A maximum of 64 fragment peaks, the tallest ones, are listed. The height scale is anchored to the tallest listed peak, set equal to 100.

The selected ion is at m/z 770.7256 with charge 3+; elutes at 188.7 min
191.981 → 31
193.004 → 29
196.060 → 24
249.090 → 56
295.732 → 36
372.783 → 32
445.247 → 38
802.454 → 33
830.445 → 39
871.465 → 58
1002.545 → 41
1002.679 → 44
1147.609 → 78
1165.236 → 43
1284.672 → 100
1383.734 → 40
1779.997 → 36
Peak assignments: 871.465 [y7]; 1147.609 [y9]; 1284.672 [y10]; 1383.734 [y11]; 830.445 [y13++]; 249.090 [b2]
First choice: M[Oxidation]TFSPAYLVHYLSYIYGLR (confidence 0.90)
Elemental formula: C111H160N24O28S
Mass error: -0.2 ppm
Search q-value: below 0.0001
Source protein: Fumarylacetoacetate hydrolase family protein (CT1043, Q8KDK4)
Protein positions: 173-191
Species: Chlorobaculum tepidum
Residues the ladder does not order: M1-T2, F3-A6, Y7-L8, Y11-L12, S13-R19

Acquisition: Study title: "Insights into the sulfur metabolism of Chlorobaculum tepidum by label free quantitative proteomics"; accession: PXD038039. This one is from Chlorobaculum tepidum TLS. The sample: material: whole cell lysate; time: 40 hours post incubation. Enzymatic digestion was performed using trypsin. Fragmented using HCD.